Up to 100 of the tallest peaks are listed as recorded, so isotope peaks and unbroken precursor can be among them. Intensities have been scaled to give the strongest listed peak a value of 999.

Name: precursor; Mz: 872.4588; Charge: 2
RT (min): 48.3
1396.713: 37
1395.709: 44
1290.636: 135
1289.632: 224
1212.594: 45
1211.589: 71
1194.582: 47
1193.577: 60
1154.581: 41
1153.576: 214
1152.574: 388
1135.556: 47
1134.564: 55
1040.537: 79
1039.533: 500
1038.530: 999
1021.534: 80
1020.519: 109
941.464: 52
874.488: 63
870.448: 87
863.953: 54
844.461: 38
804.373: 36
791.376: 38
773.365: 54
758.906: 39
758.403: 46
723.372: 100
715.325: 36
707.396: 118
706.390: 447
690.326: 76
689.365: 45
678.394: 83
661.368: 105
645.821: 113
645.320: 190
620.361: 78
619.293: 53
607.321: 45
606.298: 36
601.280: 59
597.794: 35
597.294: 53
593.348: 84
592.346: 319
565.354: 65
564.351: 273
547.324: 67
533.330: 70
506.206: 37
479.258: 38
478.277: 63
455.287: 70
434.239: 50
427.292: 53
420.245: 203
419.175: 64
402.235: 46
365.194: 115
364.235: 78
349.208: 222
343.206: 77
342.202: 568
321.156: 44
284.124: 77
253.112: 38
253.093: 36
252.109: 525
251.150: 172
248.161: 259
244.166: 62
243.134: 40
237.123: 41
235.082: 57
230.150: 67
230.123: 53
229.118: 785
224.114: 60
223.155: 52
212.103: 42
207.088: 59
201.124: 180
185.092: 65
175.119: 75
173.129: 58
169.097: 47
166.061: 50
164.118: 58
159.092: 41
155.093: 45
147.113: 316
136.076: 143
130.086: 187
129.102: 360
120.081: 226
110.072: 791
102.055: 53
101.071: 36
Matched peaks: 147.113 y1 +K, 248.161 y2 +T, 349.208 y3 +T, 420.245 y4 +A, 533.330 y5 +L, 620.361 y6 +S, 723.372 y7 +C, 870.448 y8 +F, 1038.530 y10 +PA, 1152.574 y11 +N, 1289.632 y12 +H, 645.320 y12++, 758.403 y14++ +LL, 229.118 b2 +VE, 342.202 b3 +L, 455.287 b4 +L, 592.346 b5 +H, 706.390 b6 +N, 1211.589 b11, 606.298 b11++, 1395.709 b13 +LA, 129.102 y1-H2O, 130.086 y1-NH3, 230.150 y2-H2O, 402.235 y4-H2O, 1020.519 y10-H2O, 1134.564 y11-H2O, 689.365 b6-NH3, 1193.577 b11-H2O, 597.294 b11-H2O++, 201.124 a2, 427.292 a4, 564.351 a5, 678.394 a6, 863.953 prec-NH3++, 169.097 int(PA), 212.103 int(NP), 223.155 int(LH-CO), 224.114 int(HN-CO), 243.134 int(EL), 251.150 int(LH), 252.109 int(HN), 364.235 int(LLH), 365.194 int(LHN), 419.175 int(PAFC), 478.277 int(LLHN), 506.206 int(PAFCS), 619.293 int(PAFCSL), 102.055 imm E, 110.072 imm H, 120.081 imm F, 230.123 b2 isotope, 253.112 int(HN) isotope, 343.206 b3 isotope, 565.354 a5 isotope, 593.348 b5 isotope, 597.794 b11-H2O++ isotope, 645.821 y12++ isotope, 707.396 b6 isotope, 758.906 y14++ isotope, 1039.533 y10 isotope, 1040.537 y10 2nd isotope, 1153.576 y11 isotope, 1154.581 y11 2nd isotope, 1194.582 b11-H2O isotope, 1212.594 b11 isotope, 1290.636 y12 isotope, 1396.713 b13 isotope
Leading candidate: VELLHNPAFCSLATTK
Confidence in the match: 99%
Elemental formula: C78H126N20O23S | Calculated monoisotopic mass: 1742.9025 Da | From protein: Complement C3 (C3, P01024) | Location: 864-879 | Taxon: Homo sapiens | Measured neutral mass: 1742.903 Da

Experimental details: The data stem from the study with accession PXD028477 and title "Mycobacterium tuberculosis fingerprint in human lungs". The study covers Homo sapiens and Mycobacterium tuberculosis H37Rv. Experimental condition: material: exhaled breath condensate; extract: total protein, trypsin digest. Peptides were generated by digestion with trypsin. Instrument used: Q Exactive HF-X.